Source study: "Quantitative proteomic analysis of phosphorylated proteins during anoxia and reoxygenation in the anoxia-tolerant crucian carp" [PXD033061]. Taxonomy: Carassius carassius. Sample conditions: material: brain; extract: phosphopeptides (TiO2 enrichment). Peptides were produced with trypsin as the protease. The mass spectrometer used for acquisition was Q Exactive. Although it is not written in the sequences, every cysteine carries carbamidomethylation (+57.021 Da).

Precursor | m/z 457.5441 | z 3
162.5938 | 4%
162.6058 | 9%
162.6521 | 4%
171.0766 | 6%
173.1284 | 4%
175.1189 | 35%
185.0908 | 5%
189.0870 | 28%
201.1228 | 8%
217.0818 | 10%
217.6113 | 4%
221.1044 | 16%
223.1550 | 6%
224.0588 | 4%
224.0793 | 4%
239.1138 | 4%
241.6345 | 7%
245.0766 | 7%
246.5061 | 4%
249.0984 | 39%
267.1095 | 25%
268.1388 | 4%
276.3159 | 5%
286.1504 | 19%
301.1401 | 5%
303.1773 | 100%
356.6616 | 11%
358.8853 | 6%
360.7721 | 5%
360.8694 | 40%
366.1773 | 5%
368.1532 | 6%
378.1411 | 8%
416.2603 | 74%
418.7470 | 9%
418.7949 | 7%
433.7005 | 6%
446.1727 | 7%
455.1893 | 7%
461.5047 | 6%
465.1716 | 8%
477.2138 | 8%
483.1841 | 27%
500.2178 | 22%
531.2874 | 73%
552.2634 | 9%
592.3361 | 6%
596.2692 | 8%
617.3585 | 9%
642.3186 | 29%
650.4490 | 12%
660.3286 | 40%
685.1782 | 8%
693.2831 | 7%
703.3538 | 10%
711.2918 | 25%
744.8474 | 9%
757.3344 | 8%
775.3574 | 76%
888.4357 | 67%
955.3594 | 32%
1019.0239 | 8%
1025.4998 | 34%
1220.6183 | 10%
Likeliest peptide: DTEHIDEDIQR [confident, 99%]
Monoisotopic mass: 1369.6110 Da | Bond coverage: 9 of 10 | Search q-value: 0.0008 | Measured neutral mass: 1369.610 Da | Specificity: one end was not made by the enzyme | Order not fixed by the main ion series: D1-T2
Annotated peaks: y1 175.1189, a2 189.0870, b2 217.0818, internal EH-28 239.1138, internal DE 245.0766, internal EH-18 249.0984, internal EH 267.1095, y2-17 286.1504, y2 303.1773, internal HID 366.1773, internal TEH 368.1532, y3 416.2603, a4 455.1893, b4-18 465.1716, b4 483.1841, y4 531.2874, b5 596.2692, y5-18 642.3186, y5 660.3286, b6-18 693.2831, b6 711.2918, y6 775.3574, y7 888.4357, b8 955.3594, y8 1025.4998